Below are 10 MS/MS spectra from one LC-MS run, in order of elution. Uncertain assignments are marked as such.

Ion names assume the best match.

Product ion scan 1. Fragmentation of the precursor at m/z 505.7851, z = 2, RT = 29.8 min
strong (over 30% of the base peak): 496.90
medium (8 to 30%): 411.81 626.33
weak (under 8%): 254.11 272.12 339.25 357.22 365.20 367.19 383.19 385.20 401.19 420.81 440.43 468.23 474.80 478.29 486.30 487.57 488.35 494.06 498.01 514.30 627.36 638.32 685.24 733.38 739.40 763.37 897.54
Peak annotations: y5 626.33; y7++ +TL 420.81; b4 385.20; b5 +E 514.30; y7-H2O++ 411.81; y8-H2O++ 440.43; b4-H2O 367.19; p-H2O++ 496.90; y5 13C 627.36
Interpretation: LGTLEPQPR
Estimated confidence: 0.98

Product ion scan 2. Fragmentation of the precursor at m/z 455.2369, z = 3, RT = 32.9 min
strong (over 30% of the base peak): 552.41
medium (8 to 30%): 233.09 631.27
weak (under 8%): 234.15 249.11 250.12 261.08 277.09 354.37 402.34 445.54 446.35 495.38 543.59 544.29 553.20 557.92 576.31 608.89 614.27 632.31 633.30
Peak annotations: y2 +NK 261.08; b10++ 552.41
Interpretation: RKGMSEDVSINK
Estimated confidence: 0.65
Competing matches: MTAAATADSVNIAK [0.05]
The evidence is split between these peptides.

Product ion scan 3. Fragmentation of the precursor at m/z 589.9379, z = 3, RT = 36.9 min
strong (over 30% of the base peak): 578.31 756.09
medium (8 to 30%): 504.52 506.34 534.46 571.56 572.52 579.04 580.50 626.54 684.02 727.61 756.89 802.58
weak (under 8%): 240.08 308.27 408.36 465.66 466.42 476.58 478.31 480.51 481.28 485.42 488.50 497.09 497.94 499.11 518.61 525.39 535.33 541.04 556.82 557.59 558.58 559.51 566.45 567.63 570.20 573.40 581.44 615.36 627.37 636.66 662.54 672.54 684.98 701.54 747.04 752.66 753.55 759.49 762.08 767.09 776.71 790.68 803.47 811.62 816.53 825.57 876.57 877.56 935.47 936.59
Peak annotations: y4 478.31; y5 +H 615.36; y9++ 534.46; y11++ +AI 626.54; y12++ +D 684.02; y13++ +S 727.61; y14++ +G 756.09; y14+++ 504.52; b15-H2O++ 802.58
Interpretation: EQGSDAIHDTVHEMAK
Estimated confidence: 0.99

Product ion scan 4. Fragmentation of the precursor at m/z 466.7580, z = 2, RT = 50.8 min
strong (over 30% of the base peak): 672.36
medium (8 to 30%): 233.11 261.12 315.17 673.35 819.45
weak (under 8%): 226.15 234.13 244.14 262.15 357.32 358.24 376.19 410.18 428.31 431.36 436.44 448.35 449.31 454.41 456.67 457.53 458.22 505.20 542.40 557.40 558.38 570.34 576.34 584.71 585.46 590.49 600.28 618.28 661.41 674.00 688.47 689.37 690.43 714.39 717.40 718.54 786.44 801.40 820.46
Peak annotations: y3 +PAK 315.17; y4 +I 428.31; y5 +E 557.40; y6 +D 672.36; y7 +F 819.45; b2 +LF 261.12; b3 +D 376.19; b4 +E 505.20; b5 +I 618.28; b2-NH3 244.14; a2 233.11; y5 13C 558.38; y6 13C 673.35; y7 13C 820.46
Interpretation: LFDEIPAK
Estimated confidence: 0.95

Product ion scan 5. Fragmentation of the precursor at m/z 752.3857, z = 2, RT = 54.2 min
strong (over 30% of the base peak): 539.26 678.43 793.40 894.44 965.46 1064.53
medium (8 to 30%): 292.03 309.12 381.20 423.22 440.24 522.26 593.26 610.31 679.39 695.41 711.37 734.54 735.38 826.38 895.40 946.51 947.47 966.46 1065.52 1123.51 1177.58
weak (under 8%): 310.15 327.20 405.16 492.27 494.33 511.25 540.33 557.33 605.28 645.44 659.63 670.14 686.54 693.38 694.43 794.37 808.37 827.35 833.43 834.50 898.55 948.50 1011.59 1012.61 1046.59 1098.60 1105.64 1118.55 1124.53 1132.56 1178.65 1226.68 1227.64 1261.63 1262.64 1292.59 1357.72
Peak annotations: y3 +SFK 381.20; y6 +PTV 678.43; y7 +D 793.40; y8 +T 894.44; y9 +A 965.46; y10 +V 1064.53; y11 +L 1177.58; y12 +D 1292.59; y13++ +P 695.41; b3 +NPD 327.20; b4 +L 440.24; b5 +V 539.26; b6 +A 610.31; b7 +T 711.37; b8 +D 826.38; b11 +PTV 1123.51; b13 +SF 1357.72; y9-H2O 947.47; y10-H2O 1046.59; b3-H2O 309.12; b4-NH3 423.22; b5-NH3 522.26; b6-NH3 593.26; b7-H2O 693.38; b8-H2O 808.37; b11-H2O 1105.64; a5 511.25; b5 13C 540.33; y6 13C 679.39; y7 13C 794.37; b8 13C 827.35; y8 13C 895.40; y9 13C 966.46; y10 13C 1065.52; b11 13C 1124.53; y11 13C 1178.65
Interpretation: NPDLVATDPTVSFK
Estimated confidence: 0.99

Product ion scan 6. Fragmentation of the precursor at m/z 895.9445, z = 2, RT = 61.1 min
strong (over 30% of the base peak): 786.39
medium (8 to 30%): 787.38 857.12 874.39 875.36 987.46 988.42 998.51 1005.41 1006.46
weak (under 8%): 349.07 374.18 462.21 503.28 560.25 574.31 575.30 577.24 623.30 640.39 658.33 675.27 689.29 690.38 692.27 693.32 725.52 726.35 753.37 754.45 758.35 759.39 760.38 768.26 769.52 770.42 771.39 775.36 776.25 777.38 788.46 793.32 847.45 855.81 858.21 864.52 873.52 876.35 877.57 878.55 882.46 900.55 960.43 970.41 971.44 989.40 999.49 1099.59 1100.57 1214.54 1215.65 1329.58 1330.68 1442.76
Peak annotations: y3 +NLK 374.18; y4 +E 503.28; y5 +A 574.31; y6 +D 689.29; y7 +P 786.39; y9 +VI 998.51; y10 +T 1099.59; y11 +D 1214.54; y12 +D 1329.58; b5 577.24; b6 +D 692.27; b7 +T 793.32; b9 +VI 1005.41; b7-H2O 775.36; b7-NH3 776.25; b8-H2O 874.39; b8-NH3 875.36; b9-H2O 987.46; b9-NH3 988.42; y5 13C 575.30; y6 13C 690.38; b6 13C 693.32; b7-NH3 13C 777.38; y7 13C 787.38; b8-NH3 13C 876.35; b9-NH3 13C 989.40; y9 13C 999.49; b9 13C 1006.46; y10 13C 1100.57; y11 13C 1215.65; y12 13C 1330.68
Interpretation: YANLDDTVIPDAENLK
Estimated confidence: 0.99

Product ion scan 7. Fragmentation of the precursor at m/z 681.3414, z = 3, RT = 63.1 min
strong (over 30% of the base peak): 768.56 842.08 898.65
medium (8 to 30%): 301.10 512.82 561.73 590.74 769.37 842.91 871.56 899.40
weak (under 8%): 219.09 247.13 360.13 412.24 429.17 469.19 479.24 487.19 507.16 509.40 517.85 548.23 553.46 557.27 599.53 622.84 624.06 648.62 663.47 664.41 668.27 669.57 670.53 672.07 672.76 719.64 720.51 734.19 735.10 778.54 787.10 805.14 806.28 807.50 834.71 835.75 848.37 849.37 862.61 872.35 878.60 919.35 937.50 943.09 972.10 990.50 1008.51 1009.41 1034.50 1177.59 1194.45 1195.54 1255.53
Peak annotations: y3 +PGK 301.10; y4 +Q 429.17; y7 +YQQ 848.37; y8 +W 1034.50; y9++ +A 553.46; y13++ 778.54; y15++ +SI 878.60; b5 487.19; b9 937.50; b10 +A 1008.51; b15++ 871.56; y6-NH3 668.27; b10-H2O 990.50; y7 13C 849.37; b10 13C 1009.41
Interpretation: ASQSISSYLAWYQQQPGK
Estimated confidence: 0.90

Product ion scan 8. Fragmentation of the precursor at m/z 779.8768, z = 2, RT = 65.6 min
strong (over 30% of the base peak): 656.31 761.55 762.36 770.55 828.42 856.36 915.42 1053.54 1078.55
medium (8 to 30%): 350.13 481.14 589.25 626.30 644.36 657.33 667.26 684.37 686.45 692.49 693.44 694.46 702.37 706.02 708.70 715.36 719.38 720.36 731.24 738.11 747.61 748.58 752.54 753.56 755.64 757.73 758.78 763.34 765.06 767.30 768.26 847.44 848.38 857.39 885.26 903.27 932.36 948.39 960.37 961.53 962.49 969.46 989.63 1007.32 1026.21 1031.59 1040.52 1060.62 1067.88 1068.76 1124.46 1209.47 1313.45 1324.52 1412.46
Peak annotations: y6 656.31; y8 +GD 828.42; y9 +S 915.42; y10 +Y 1078.55; y11 +M 1209.47; y12 +D 1324.52; b3 +SFD 350.13; b4 +M 481.14; b6 +YS 731.24; b8 +GD 903.27; b12 1313.45; b13 +V 1412.46; b8-H2O 885.26; p-H2O++ 770.55; y6 13C 657.33
Interpretation: SFDMYSGDPSLLVK
Estimated confidence: 0.99

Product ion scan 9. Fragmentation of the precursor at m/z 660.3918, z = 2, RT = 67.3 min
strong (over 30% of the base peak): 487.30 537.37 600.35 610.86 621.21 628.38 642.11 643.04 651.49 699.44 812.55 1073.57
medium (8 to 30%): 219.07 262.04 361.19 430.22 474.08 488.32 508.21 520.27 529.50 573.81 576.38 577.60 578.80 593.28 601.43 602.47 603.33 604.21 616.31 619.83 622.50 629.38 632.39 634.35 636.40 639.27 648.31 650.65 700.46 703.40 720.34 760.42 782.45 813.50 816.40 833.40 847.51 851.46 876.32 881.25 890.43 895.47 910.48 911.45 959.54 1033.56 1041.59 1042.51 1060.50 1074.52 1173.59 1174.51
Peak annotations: y4 430.22; y5 +G 487.30; y6 +L 600.35; y7 +V 699.44; y8 +I 812.55; y9 +M(+15.99) 959.54; y10 +N 1073.57; y10++ 537.37; y11++ +F 610.86; b3 +VFN 361.19; b4 +M(+15.99) 508.21; b5 +I 621.21; b6 +V 720.34; b7 +L 833.40; b8 +G 890.43; b10 +GL 1060.50; b11 +L 1173.59; b5-H2O 603.33; b5-NH3 604.21; b7-NH3 816.40; a2 219.07; a5 593.28; p-H2O++ 651.49; y5 13C 488.32; y6 13C 601.43; y7 13C 700.46; y8 13C 813.50; y10 13C 1074.52; b11 13C 1174.51
Interpretation: VFNM(+15.99)IVLGGLLK
Estimated confidence: 0.99

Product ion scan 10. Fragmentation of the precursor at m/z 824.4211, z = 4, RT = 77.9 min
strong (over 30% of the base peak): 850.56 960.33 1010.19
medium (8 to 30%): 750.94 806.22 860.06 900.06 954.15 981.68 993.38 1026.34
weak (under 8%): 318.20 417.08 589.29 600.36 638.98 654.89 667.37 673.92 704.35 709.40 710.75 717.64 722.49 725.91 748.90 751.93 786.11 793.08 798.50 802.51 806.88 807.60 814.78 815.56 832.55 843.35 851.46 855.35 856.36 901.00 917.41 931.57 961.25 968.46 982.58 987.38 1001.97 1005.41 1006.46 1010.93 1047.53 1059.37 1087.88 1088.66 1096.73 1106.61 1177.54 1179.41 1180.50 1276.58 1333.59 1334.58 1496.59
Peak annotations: y13++ 722.49; y14++ +G 750.94; y16++ +AQ 850.56; y17++ +V 900.06; y18++ +Y 981.68; y19++ +G 1010.19; y25+++ 860.06; y28+++ +PGF 960.33; y29+++ +V 993.38; y30+++ +V 1026.34; b3 +AFV 318.20; b4 +V 417.08; b10 1005.41; b12 +DG 1177.54; b13 +V 1276.58; b14 +G 1333.59; b15 +Y 1496.59; b16++ +V 798.50; y28-H2O+++ 954.15; b14 13C 1334.58
Interpretation: AFVVPGFTDADGVGYVAQGEGVLTVIENGEKR
Estimated confidence: 0.90

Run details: Cleaved with trypsin. Setup: LTQ Orbitrap Velos, CID. The fragment scans are low resolution (about ±0.5 m/z).